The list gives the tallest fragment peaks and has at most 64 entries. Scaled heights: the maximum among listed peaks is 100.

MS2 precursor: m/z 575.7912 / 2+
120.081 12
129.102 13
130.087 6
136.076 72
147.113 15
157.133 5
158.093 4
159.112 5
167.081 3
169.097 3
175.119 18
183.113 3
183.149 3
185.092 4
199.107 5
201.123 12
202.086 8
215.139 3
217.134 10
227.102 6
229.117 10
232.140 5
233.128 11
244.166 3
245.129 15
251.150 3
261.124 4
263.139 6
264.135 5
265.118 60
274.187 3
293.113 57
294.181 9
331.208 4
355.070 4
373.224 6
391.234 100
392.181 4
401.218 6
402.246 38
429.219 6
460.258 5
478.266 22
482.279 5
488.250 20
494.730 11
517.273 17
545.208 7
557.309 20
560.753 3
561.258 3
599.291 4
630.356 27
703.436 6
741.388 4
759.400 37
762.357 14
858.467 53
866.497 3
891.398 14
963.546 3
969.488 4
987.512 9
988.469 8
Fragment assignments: y1 = 175.119; y2 = 274.187; y3 = 331.208; y4 = 402.246; y5 = 517.273; y6 = 630.356; y7 = 759.400; y8 = 858.467; y9 = 987.512; b2 = 293.113; b3 = 392.181; y1-17 = 158.093; y7-18 = 741.388; a2 = 265.118; internal-EV-28 = 201.123; internal-EV = 229.117; Imm-Y = 136.076
Peptide candidates: {"YEVELDAGVR": "99%"}
Modifications: none | Calculated monoisotopic mass: 1149.5666 Da | Share of listed intensity explained: 49% | Bonds covered: 9 of 9 | Protein: Solute carrier organic anion transporter family member 4A1 (SLCO4A1, Q96BD0) | Position in protein: 197-206

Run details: The sample derives from Homo sapiens. The digestion used trypsin. Fragment spectra were generated by HCD and measured on Q Exactive HF.